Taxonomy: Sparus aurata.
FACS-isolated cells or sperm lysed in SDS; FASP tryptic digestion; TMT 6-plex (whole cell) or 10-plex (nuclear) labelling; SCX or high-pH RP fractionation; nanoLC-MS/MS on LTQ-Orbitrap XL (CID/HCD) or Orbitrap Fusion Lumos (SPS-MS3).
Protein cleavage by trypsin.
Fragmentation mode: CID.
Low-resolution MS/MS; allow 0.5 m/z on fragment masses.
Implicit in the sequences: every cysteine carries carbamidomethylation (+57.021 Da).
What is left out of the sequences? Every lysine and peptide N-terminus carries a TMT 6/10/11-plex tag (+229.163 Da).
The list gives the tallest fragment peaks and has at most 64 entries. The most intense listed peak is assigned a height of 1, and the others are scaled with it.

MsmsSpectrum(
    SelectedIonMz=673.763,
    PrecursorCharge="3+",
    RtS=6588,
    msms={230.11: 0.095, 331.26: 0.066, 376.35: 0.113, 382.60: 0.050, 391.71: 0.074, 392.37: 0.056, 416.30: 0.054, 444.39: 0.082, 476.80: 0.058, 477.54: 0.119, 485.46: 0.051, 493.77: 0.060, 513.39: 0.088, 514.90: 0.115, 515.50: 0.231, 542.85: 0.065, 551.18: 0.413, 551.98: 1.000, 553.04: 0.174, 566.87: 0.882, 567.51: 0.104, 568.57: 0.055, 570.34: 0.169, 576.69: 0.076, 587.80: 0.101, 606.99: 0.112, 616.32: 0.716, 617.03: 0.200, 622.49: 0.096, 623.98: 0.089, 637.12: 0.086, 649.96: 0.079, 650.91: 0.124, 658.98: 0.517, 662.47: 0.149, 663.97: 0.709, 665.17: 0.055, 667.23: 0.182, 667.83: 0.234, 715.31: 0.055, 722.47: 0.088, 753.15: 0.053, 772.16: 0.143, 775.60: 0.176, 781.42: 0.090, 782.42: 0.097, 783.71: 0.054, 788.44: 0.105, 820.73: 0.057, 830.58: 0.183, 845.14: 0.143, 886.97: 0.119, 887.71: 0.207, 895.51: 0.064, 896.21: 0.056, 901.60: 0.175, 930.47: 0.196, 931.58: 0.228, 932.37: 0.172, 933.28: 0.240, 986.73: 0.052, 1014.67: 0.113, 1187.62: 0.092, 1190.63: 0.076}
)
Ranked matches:
  TLAFIKPDVVTK (confidence 0.99)
Formula: C87[13C]12H166N17[15N]3O23 | Explained intensity: 32% | Bonds covered: 9 of 11 | Precursor neutral mass: 2018.267 Da
Fragment assignments: y1 (376.35); y2 (477.54); y3 (576.69); y6 (887.71); y9^2 (753.15); y10^2 (788.44); y11^2 (845.14); b1 (331.26); b3 (515.50); b4 (662.47); b5 (775.60); b6^2 (566.87); b9^2 (722.47); b10^2 (772.16); b8-H2O^2 (663.97); a2 (416.30); b2 or y6^2 (444.39)